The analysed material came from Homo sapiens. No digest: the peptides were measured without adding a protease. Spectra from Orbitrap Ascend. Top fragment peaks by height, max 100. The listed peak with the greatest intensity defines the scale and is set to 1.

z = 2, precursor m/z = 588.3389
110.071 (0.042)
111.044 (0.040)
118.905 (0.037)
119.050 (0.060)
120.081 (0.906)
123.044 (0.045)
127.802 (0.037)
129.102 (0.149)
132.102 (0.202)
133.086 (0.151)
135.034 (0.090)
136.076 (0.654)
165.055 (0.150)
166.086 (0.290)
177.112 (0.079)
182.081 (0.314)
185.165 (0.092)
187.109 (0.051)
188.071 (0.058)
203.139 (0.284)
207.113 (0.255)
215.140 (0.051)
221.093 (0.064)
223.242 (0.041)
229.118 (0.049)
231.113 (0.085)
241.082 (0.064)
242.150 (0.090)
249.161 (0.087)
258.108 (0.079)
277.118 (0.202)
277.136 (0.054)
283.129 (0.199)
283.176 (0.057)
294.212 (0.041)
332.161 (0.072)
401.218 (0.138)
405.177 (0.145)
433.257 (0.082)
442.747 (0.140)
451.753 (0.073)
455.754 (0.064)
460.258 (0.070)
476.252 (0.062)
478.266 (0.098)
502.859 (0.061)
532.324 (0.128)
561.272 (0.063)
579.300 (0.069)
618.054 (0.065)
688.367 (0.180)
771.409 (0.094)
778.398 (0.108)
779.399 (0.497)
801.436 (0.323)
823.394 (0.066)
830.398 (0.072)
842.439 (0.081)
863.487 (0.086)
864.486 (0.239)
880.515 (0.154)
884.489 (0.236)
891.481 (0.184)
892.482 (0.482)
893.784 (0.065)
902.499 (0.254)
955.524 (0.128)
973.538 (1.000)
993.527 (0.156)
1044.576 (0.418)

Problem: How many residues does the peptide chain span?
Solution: 11 amino acid residues.

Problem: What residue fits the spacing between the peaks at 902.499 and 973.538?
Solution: Observed difference: 71.039. Matching residue: alanine (A). Residue mass: 71.037.

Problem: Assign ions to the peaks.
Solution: [(132.102, "y1+ +L"), (203.139, "y2+ +A"), (460.258, "b4+"), (688.367, "b6+ +LD"), (902.499, "b8+ +LT"), (451.753, "b8++"), (973.538, "b9+ +A"), (1044.576, "b10+ +A"), (884.489, "b8-H2O+"), (442.747, "b8-H2O++"), (955.524, "b9-H2O+"), (478.266, "b9-H2O++"), (332.161, "int PYA"), (136.076, "Y immonium")]

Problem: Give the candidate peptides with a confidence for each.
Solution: KPYALDLTAAL (99%)

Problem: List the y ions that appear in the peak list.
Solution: y1 and y2.